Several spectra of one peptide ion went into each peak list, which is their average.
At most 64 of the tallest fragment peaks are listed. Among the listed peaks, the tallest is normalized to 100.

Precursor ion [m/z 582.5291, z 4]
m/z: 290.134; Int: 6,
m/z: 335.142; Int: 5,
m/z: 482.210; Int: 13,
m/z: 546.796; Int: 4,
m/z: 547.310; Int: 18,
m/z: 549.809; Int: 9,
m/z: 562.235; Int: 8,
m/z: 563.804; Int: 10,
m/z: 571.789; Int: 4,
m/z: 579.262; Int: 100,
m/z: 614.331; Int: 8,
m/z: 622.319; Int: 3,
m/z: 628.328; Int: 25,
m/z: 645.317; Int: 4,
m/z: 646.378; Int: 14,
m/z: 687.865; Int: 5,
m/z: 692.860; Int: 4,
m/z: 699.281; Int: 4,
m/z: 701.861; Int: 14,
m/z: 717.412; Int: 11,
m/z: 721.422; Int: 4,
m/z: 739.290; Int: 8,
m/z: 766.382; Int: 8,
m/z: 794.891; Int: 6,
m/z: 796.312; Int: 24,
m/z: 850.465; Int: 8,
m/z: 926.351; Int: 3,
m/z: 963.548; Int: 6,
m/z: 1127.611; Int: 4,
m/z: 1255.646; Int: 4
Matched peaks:
m/z 335.142: y2+ +C[+57.0215]R
m/z 482.210: y3+ +F
m/z 579.262: y4+ +P
m/z 290.134: y4++
m/z 739.290: y5+ +C[+57.0215]
m/z 796.312: y6+ +G
m/z 721.422: b6+
m/z 850.465: b7+ +E
m/z 963.548: b8+ +I
m/z 563.804: b9++ +Y
m/z 1255.646: b10+ +E
m/z 628.328: b10++
m/z 701.861: b11++ +F
m/z 766.382: b12++ +E
m/z 794.891: b13++ +G
m/z 562.235: y4-NH3+
m/z 692.860: b11-H2O++
Potential peptides:
#1 RPEKPIEIYEFEGC[+57.0215]PFC[+57.0215]R (0.99)
Modifications: carbamidomethylation on C14 and carbamidomethylation on C17; Elemental formula: C104H155N27O30S2; Theoretical neutral mass: 2326.0875 Da; Share of listed intensity explained: 73%; Bond coverage: 11 of 17

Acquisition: Species: Zea mays. Fragmentation type: CID.